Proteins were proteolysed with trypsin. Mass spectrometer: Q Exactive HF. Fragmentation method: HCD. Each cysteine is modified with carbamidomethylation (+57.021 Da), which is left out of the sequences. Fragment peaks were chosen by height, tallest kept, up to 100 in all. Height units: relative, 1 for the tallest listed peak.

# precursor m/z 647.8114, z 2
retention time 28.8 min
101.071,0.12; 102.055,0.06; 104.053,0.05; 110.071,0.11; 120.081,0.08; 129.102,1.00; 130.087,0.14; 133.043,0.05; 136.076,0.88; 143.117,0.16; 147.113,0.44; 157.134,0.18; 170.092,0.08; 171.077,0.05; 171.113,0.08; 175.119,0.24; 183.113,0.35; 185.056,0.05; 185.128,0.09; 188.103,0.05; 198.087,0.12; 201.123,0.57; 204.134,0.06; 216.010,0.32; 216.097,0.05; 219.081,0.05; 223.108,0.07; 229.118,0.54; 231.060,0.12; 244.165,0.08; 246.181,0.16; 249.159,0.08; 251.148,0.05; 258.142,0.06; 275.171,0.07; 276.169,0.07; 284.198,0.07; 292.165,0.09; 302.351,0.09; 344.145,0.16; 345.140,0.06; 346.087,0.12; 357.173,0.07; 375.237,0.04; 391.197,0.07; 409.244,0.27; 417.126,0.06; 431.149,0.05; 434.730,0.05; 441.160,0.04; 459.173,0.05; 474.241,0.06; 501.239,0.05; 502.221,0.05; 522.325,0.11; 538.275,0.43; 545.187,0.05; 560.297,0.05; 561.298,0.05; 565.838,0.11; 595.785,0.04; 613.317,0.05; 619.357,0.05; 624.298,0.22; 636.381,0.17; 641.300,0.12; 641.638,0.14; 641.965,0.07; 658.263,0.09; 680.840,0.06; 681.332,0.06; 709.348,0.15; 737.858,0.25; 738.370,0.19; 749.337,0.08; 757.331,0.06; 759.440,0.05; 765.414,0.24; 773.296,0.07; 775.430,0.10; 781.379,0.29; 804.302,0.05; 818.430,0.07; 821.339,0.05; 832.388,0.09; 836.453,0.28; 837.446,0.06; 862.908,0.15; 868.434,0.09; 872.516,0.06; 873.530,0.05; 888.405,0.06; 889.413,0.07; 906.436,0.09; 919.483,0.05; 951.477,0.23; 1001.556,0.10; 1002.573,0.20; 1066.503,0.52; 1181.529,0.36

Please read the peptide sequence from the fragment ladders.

Precursor at m/z 647.8114 and 2+, hence neutral mass 1293.608 Da.

y series from the C-terminal end, starting value H2O + H+ (19.018):
y1 147.113: +128.095 = K
y2 246.181: +99.068 = V
y3 409.244: +163.063 = Y
y4 522.325: +113.081 = L/I
y6 765.414: +243.089 = a gap that could be D + Q, or E + N, or G + W
y7 836.453: +71.039 = A
y8 951.477: +115.024 = D
y9 1066.503: +115.026 = D
y10 1181.529: +115.026 = D
From the last y ion to the whole peptide (MH+): 113.09 = L/I

b ladder (N-terminus first), start = proton (1.007):
b2 229.118: +228.111 = a gap that could be D + L/I, or E + V, or M + P
b3 344.145: +115.027 = D
b4 459.173: +115.028 = D
b(n) 773.296: +314.123 = a gap that could be Q + W

These steps get as far as LDDDA[243.089 Da]LYVK, leaving the gaps open. L stands for leucine or isoleucine, which have the same mass.

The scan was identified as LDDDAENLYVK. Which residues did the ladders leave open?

EN weighs 243.086, for the gap of 243.089.
Its calculated mass is 1293.609 Da, and the precursor gives 1293.608.

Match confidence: confident
Fragment annotation:
y1-H2O 129.102
immonium Y 136.076
a2 201.123
b2 229.118
y9 1066.503
y1 147.113
y10 1181.529
y7 836.453
y3 409.244
y6 765.414
y8 951.477
b3 344.145
y2 246.181
y1-NH3 130.087
internal-DDD 346.087
y4 522.325
internal-NLY 391.197
b7 773.296
immonium E 102.055
internal-DDDA 417.126
b4 459.173
b4-H2O 441.160